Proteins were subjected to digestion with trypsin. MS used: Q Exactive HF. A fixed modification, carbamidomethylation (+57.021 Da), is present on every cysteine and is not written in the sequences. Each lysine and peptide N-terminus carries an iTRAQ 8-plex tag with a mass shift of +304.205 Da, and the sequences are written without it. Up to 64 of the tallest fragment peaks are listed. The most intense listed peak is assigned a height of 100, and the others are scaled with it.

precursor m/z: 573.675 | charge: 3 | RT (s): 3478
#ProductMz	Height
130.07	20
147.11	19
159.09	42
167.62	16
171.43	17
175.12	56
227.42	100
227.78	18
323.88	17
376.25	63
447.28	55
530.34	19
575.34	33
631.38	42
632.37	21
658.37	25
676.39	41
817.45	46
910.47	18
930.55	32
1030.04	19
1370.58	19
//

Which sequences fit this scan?
AAQTLLWTELIR (confident, 99%)

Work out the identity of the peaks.
m/z 175.12: y1
m/z 631.38: y5
m/z 817.45: y6
m/z 930.55: y7
m/z 376.25: b1
m/z 447.28: b2
m/z 575.34: b3
m/z 676.39: b4
m/z 658.37: b4-H2O
m/z 159.09: W immonium

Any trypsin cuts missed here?
None.